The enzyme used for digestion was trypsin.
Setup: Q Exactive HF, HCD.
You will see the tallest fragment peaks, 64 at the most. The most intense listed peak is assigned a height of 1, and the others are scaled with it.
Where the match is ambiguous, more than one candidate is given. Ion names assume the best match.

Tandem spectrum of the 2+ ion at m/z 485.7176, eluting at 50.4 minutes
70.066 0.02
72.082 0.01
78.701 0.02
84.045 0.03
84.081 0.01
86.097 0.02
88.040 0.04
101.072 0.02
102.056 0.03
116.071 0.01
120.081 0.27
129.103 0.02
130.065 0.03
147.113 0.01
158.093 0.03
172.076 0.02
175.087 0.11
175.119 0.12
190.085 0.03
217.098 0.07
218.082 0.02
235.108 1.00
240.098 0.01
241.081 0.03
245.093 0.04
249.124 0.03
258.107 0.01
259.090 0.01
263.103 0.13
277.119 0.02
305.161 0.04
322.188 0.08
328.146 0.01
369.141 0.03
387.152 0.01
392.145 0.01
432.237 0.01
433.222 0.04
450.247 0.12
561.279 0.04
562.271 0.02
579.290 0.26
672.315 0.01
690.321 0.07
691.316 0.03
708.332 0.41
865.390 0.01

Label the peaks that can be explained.
- y1 +R, 175.119
- y2 +F, 322.188
- y3 +Q, 450.247
- y4 +E, 579.290
- y5 +E, 708.332
- b2 +DF, 263.103
- b3 +E, 392.145
- y1-NH3, 158.093
- y2-NH3, 305.161
- y3-H2O, 432.237
- y3-NH3, 433.222
- y4-H2O, 561.279
- y5-H2O, 690.321
- b2-H2O, 245.093
- a1, 88.040
- a2, 235.108
- int. EQ-H2O, 240.098
- int. FE-CO, 249.124
- int. EQ, 258.107
- int. FE, 277.119
- int. EEQ-H2O, 369.141
- int. EEQ, 387.152
- immonium E-H2O, 84.045
- immonium Q, 101.072
- immonium E, 102.056
- immonium F, 120.081

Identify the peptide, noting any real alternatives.
DFEEQFR
Conf.: near certain, 99%